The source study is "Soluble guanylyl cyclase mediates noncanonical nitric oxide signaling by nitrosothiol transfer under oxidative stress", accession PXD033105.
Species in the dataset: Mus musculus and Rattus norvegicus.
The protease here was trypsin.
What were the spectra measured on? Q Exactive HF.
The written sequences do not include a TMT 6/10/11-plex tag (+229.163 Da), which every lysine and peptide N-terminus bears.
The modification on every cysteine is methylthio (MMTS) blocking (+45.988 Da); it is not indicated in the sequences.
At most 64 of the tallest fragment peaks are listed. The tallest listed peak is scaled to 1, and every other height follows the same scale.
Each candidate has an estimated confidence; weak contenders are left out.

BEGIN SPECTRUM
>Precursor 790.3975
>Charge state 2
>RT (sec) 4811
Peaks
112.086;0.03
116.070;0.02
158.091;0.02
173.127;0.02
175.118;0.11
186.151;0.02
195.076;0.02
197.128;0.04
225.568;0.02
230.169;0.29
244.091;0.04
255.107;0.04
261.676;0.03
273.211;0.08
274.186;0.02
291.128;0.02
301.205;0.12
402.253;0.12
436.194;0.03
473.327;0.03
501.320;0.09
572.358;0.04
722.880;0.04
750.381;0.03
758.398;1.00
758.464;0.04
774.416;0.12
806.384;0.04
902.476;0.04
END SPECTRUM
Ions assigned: 112.086 immonium R-NH3; 158.091 y1-NH3; 175.118 y1; 230.169 intact tag; 273.211 a1; 301.205 b1; 402.253 b2; 436.194 y3; 473.327 a3; 501.320 b3; 572.358 b4; 758.398 precursor-CH4SO++; 774.416 b6; 806.384 y6; 902.476 b7
Call: ATVASDQIEM[+15.9949]NR
How sure: very strong
Other possibilities: -
Modifications: oxidation on M10
Backbone bonds with an ion: 8 of 11